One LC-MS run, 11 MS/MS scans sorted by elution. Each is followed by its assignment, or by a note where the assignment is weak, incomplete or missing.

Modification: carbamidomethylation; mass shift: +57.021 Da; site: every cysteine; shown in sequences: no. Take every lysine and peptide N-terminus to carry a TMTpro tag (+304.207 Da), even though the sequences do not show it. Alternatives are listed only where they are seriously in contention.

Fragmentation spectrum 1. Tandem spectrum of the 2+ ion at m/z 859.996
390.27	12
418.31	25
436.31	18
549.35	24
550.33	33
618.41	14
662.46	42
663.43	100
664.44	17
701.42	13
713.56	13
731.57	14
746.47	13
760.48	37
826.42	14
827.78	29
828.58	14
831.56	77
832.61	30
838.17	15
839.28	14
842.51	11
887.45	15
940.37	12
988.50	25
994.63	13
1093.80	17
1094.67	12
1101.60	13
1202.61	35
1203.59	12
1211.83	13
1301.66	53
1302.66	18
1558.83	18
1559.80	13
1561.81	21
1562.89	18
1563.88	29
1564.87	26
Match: IVTITWGGQNIGR, probability 99%
Modified residues: only the fixed ones
Cleavages seen: 6 of 12
Protein's organism: Homo sapiens
Assignments: 390.27 a1 | 418.31 b1 | 618.41 b3 | 701.42 y7 | 713.56 b4-H2O | 731.57 b4 | 887.45 y8 | 988.50 y9 | 1101.60 y10 | 1202.61 y11 | 1203.59 y11 iso1 | 1301.66 y12 | 1302.66 y12 iso1

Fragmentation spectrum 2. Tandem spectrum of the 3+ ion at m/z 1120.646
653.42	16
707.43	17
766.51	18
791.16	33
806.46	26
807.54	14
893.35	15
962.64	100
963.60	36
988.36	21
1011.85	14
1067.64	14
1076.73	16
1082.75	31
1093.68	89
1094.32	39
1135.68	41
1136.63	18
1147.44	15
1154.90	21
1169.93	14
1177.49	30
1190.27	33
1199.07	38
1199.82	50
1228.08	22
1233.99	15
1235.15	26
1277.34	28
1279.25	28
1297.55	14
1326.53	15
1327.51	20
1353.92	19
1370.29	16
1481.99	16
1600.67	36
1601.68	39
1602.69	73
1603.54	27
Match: MGTLVSLEPSSVASDVSKPVLTTK at M+1, probability 90%
Modified residues: only the fixed ones
Cleavages seen: 10 of 23
Protein's organism: Homo sapiens
Assignments: 653.42 y3 | 707.43 b4 | 766.51 y4 | 791.16 y9^2 | 806.46 b5 | 807.54 b5 iso1 | 893.35 b6 | 962.64 y6 | 963.60 y6 iso1 | 1011.85 y14-H2O^2 | 1135.68 b8 | 1136.63 b8 iso1 | 1177.49 y17^2 | 1190.27 b18-H2O^2 | 1199.07 b18^2 | 1233.99 y18^2 | 1277.34 y19^2 | 1297.55 b20^2 | 1353.92 b21^2 | 1481.99 y8

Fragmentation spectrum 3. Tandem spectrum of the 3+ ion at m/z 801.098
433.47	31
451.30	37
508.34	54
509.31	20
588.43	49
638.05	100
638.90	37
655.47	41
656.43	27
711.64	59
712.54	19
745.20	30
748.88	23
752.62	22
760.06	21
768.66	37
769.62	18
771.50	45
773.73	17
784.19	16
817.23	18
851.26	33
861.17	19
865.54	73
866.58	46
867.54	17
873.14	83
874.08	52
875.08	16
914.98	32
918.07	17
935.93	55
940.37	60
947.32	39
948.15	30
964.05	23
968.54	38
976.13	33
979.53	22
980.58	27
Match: ESGM(ox)SSLYVFNPIFGK at M+1, probability 90%
Modified residues: oxidation on M4
Cleavages seen: 9 of 15
Protein's organism: Homo sapiens
Assignments: 451.30 y1 | 508.34 y2 | 509.31 y2 iso1 | 588.43 b8^2 | 638.05 b9^2 | 655.47 y3 | 711.64 b10^2 | 768.66 b11^2 or y4 | 817.23 b12^2 | 865.54 y5 | 866.58 y5 iso1 | 940.37 y14^2 | 947.32 b14^2 | 979.53 y6

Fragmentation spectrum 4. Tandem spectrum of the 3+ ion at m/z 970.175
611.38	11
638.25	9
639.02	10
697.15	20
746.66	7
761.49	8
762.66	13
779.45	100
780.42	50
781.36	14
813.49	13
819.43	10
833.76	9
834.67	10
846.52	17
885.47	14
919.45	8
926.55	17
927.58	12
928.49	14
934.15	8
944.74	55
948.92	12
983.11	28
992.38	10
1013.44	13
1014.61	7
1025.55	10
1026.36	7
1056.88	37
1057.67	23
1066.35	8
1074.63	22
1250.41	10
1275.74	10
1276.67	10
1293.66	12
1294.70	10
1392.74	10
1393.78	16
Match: IMVLASSSTVVMQDESFPACK, probability 90%
Modified residues: only the fixed ones
Cleavages seen: 9 of 20
Protein's organism: Homo sapiens
Assignments: 611.38 y2 | 697.15 b11^2 | 762.66 b12^2 | 779.45 y4 | 780.42 y4 iso1 | 919.45 b6 | 926.55 y5 | 927.58 y5 iso1 | 983.11 b16-H2O^2 | 1013.44 y6 | 1014.61 y6 iso1 | 1056.88 b17-H2O^2 | 1074.63 y17^2 | 1275.74 b10-H2O | 1276.67 b10-H2O iso1 | 1293.66 b10 | 1294.70 b10 iso1 | 1392.74 b11

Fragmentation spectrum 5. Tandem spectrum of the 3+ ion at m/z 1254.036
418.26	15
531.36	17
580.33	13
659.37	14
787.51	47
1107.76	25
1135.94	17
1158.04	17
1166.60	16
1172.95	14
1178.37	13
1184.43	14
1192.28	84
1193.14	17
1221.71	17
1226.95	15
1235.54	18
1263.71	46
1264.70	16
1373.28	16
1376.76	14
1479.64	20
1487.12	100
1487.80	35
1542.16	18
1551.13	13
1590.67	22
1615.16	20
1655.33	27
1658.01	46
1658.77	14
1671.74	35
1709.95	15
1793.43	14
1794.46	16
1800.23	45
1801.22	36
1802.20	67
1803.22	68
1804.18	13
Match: LIQQPQNASMFVNRPALGILPPENFVEK at M+1, probability 60%; alternatively LIQQPQNASMFVN(deam)RPALGILPPENFVEK, probability 15%; alternatively LIQQPQN(deam)ASMFVNRPALGILPPENFVEK, probability 10%
Either deamidation, or the instrument picked a heavier isotope.
Protein's organism: Homo sapiens
Assignments (top candidate): 418.26 b1 | 531.36 b2 | 580.33 y2 | 659.37 b3 | 787.51 b4 | 1135.94 b18^2 | 1166.60 y7 | 1172.95 y18^2 | 1192.28 b19^2 | 1263.71 y8 | 1264.70 y8 iso1 | 1376.76 y9 | 1487.12 y24^2 | 1551.13 y25^2 | 1590.67 b26^2 | 1615.16 y26^2 | 1655.33 b27^2 | 1671.74 y27^2

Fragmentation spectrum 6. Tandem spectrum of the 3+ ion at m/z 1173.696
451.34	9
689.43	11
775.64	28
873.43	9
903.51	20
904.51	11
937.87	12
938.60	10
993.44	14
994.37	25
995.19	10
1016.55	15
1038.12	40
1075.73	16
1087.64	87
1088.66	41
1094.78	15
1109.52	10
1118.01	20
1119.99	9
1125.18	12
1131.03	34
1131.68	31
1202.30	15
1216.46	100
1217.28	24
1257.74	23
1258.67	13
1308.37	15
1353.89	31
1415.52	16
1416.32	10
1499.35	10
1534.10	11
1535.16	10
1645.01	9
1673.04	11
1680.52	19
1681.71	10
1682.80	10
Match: VLGDTLLTKPVEISADGLPSPNQLK at M+1, probability 98%
Modified residues: only the fixed ones
Cleavages seen: 8 of 24
Protein's organism: Homo sapiens
Assignments: 451.34 y1 | 689.43 b4 | 775.64 b9^2 | 873.43 b11^2 | 903.51 y5 or b6 | 937.87 b12^2 or y21-H2O^3 | 1016.55 b7 | 1038.12 b14^2 | 1087.64 y7 | 1088.66 y7 iso1 | 1131.03 b16^2 | 1216.46 b18^2 | 1257.74 y9 | 1258.67 y9 iso1 | 1308.37 y19^2 or b20^2 | 1415.52 y21^2

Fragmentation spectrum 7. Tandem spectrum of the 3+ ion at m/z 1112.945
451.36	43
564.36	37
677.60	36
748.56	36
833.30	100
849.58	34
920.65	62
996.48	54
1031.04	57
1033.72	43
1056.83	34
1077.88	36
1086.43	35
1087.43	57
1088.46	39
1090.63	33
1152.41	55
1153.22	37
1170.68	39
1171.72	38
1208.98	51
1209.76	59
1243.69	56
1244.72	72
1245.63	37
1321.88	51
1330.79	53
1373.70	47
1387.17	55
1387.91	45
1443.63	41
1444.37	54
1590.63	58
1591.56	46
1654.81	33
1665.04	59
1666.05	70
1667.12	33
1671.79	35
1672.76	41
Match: CGYTGEDGVEISVPVAGAVHLATAILK at M+1, probability 90%
Modified residues: only the fixed ones
Cleavages seen: 10 of 26
Protein's organism: Homo sapiens
Assignments: 451.36 y1 | 564.36 y2 | 677.60 y3 | 748.56 y4 | 833.30 y14^2 | 849.58 y5 | 920.65 y6 | 1033.72 y7 | 1087.43 b7 | 1088.46 b7 iso1 | 1152.41 b20^2 | 1170.68 y8 | 1208.98 b21^2 | 1387.17 b25^2 | 1443.63 b26^2 | 1665.04 y14 | 1666.05 y14 iso1 | 1671.79 b13 | 1672.76 b13 iso1

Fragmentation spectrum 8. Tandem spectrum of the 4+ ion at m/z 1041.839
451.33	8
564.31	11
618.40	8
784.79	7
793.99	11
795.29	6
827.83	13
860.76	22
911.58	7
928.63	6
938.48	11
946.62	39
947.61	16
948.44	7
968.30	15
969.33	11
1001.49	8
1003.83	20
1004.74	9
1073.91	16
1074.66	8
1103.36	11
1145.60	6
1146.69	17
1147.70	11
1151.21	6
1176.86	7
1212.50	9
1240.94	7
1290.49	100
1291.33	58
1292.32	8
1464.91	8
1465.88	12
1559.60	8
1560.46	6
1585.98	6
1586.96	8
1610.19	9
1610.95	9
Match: LLLADEN(deam)GHVGGLNLLAAGAM(ox)AGVPAASLVTPADVIK, probability 80%; alternatively LLLADENGHVGGLN(deam)LLAAGAM(ox)AGVPAASLVTPADVIK, probability 5%
Too few site-determining ions to place the modification firmly.
Protein's organism: Homo sapiens
Assignments (top candidate): 451.33 y1 | 564.31 y2 | 911.58 b15^2 | 928.63 y6-H2O | 946.62 y6 | 947.61 y6 iso1 | 968.30 b16^2 | 1003.83 b17^2 | 1074.66 b7 | 1103.36 b20^2 | 1146.69 y8 | 1147.70 y8 iso1 | 1176.86 b21^2 | 1212.50 b22^2 | 1240.94 b23^2 | 1290.49 b24^2 | 1464.91 b12-NH3 | 1559.60 b30^2 | 1585.98 y13 | 1610.19 b31^2

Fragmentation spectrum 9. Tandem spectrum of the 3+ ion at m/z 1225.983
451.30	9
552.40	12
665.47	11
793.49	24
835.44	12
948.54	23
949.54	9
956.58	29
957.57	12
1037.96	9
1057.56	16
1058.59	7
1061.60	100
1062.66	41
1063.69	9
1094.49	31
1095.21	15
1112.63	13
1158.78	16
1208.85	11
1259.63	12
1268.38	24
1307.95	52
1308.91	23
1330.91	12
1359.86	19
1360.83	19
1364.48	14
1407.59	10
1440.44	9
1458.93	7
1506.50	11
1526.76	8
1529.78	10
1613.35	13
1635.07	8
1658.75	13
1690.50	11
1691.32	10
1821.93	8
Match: DSNTILLPSNPGDVTSMVAQAM(ox)GVYGALTK at M+1, probability 95%
Modified residues: oxidation on M22
Cleavages seen: 14 of 29
Protein's organism: Homo sapiens
Assignments: 451.30 y1 | 552.40 y2 | 665.47 y3 | 793.49 y5 | 835.44 b5 | 948.54 b6 | 949.54 b6 iso1 | 956.58 y6 | 957.57 y6 iso1 | 1061.60 b7 | 1062.66 b7 iso1 | 1112.63 y8 | 1158.78 y20^2 or b8 | 1208.85 b21^2 | 1259.63 y9 or y22^2 | 1307.95 y23^2 | 1330.91 y10 | 1359.86 b10 | 1364.48 y24^2 | 1458.93 y11 | 1529.78 y12

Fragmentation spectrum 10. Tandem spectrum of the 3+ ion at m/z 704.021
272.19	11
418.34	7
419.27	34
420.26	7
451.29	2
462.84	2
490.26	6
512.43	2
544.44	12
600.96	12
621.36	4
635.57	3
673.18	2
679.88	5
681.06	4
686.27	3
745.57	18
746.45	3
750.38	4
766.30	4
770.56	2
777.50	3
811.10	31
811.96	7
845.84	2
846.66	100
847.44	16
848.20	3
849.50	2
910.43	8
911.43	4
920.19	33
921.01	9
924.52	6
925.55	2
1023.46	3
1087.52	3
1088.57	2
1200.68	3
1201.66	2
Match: IPFDFYLCEMAFPR, probability 99%
Modified residues: only the fixed ones
Cleavages seen: 10 of 13
Protein's organism: Homo sapiens
Assignments: 272.19 y2 | 418.34 b1 | 419.27 y3 | 420.26 y3 iso1 | 490.26 y4 | 512.43 y8^2 | 544.44 b6^2 | 600.96 b7^2 | 621.36 y5 | 745.57 b9^2 | 750.38 y6 | 777.50 b4 | 811.10 b10^2 | 846.66 b11^2 | 910.43 y7 | 911.43 y7 iso1 | 920.19 b12^2 | 924.52 b5 | 925.55 b5 iso1 | 1023.46 y8 | 1087.52 b6 | 1088.57 b6 iso1 | 1200.68 b7 | 1201.66 b7 iso1

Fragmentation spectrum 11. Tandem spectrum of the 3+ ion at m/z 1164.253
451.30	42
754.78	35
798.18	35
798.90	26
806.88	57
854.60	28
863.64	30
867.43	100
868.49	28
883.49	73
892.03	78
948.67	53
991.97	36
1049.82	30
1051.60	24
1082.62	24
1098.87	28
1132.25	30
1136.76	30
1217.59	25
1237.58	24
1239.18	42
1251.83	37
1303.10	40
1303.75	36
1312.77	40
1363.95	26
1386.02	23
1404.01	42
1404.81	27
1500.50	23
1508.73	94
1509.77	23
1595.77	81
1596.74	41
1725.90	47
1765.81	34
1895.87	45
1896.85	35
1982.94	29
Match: M(ox)NVAMPSWFDIIGLSPDSQEDESGIK, probability 45%; alternatively MNVAM(ox)PSWFDIIGLSPDSQEDESGIK, probability 45%
Too few site-determining ions to place the modification firmly.
Protein's organism: Homo sapiens
Assignments (top candidate): 451.30 y1 | 754.78 y11^2 | 806.88 b11^2 | 854.60 b12-H2O^2 or y13^2 | 867.43 b5 | 868.49 b5 iso1 | 883.49 y14^2 | 892.03 b13^2 | 948.67 b14^2 | 991.97 b15^2 | 1051.60 b7 | 1237.58 b8 | 1312.77 y21^2 | 1508.73 y11 | 1509.77 y11 iso1 | 1595.77 y12 | 1596.74 y12 iso1 | 1725.90 b12 | 1765.81 y14 | 1895.87 b14 | 1896.85 b14 iso1 | 1982.94 b15

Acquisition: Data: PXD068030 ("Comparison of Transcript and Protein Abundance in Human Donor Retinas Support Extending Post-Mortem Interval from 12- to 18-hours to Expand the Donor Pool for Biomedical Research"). Species: Homo sapiens. Recorded for this sample: material: retina (macular punch inferior to fovea); mixed in multiplex: post-mortem interval 12 h and 18 h, 7 donors; fraction: high pH fraction 33% acetonitrile. Protease: trypsin. How were the spectra acquired? On Orbitrap Eclipse, using CID. Fragments were measured at unit resolution, so match them within 0.5 m/z.